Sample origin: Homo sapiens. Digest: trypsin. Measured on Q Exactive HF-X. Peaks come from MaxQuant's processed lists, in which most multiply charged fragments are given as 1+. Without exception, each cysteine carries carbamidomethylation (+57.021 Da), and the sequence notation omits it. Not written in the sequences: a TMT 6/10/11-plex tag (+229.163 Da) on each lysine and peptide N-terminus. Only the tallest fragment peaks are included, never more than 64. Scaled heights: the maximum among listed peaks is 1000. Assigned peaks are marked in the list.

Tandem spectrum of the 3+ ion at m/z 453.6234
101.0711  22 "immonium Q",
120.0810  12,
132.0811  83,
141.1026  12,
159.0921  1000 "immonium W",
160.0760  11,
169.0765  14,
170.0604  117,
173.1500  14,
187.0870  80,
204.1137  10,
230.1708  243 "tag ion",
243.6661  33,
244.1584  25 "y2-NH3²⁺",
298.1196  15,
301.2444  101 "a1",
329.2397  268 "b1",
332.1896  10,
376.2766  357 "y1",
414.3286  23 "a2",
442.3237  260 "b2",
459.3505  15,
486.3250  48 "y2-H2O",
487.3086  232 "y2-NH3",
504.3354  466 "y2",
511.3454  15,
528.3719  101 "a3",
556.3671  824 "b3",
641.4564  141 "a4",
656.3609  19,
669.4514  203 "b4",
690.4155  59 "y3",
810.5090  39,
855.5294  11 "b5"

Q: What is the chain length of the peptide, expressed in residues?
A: Residues: 7.

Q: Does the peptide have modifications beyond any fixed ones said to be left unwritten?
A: No.

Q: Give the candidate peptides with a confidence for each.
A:
1. VLNLWQK, probability 99%

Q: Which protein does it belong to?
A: SR-related and CTD-associated factor 4 (SCAF4, O95104), residues 113 to 119; number of other genes with the same peptide: 1.